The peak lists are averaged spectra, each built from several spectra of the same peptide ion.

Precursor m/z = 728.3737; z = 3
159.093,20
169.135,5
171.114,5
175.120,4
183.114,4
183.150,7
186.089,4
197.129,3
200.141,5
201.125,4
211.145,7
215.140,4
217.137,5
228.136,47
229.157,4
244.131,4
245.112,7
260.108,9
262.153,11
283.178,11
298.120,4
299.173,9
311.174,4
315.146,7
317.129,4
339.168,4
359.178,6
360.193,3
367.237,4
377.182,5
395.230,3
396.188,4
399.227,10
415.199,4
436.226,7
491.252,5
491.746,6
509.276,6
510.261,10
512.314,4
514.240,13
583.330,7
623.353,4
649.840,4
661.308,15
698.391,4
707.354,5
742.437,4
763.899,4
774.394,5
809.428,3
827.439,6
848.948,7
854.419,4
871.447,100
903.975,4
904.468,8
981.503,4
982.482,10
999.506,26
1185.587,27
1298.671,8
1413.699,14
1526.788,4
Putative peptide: GGLMQGLIDLWQPLFHDRS - 99%
Modified residues: none; Intensity explained: 77%; Cleavages seen: 14 of 18; Residues whose order the peaks leave open: G1-L3, G6-L7, R18-S19
Peak assignments:
159.093,20 = W immonium
169.135,5 = n/a
171.114,5 = GL internal
175.120,4 = n/a
183.114,4 = n/a
183.150,7 = PL-CO internal
186.089,4 = QG internal
197.129,3 = n/a
200.141,5 = a3
201.125,4 = n/a
211.145,7 = PL internal
215.140,4 = n/a
217.137,5 = n/a
228.136,47 = b3
229.157,4 = n/a
244.131,4 = n/a
245.112,7 = n/a
260.108,9 = MQ internal
262.153,11 = y2
283.178,11 = n/a
298.120,4 = n/a
299.173,9 = QGL internal
311.174,4 = n/a
315.146,7 = WQ internal
317.129,4 = MQG internal
339.168,4 = n/a
359.178,6 = b4
360.193,3 = n/a
367.237,4 = n/a
377.182,5 = y3
395.230,3 = n/a
396.188,4 = n/a
399.227,10 = GLID internal
415.199,4 = DLW internal
436.226,7 = y7²⁺
491.252,5 = y8-H2O²⁺
491.746,6 = y8-NH3²⁺
509.276,6 = n/a
510.261,10 = n/a
512.314,4 = n/a
514.240,13 = y4
583.330,7 = n/a
623.353,4 = n/a
649.840,4 = y10²⁺
661.308,15 = y5
698.391,4 = n/a
707.354,5 = y11²⁺
742.437,4 = n/a
763.899,4 = y12²⁺
774.394,5 = y6
809.428,3 = n/a
827.439,6 = n/a
848.948,7 = y14²⁺
854.419,4 = y7-NH3
871.447,100 = y7
903.975,4 = b16²⁺
904.468,8 = y15-NH3²⁺
981.503,4 = n/a
982.482,10 = y8-NH3
999.506,26 = y8
1185.587,27 = y9
1298.671,8 = y10
1413.699,14 = y11
1526.788,4 = y12

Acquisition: Sampled organism(s): Escherichia coli. Precursor fragmentation: HCD.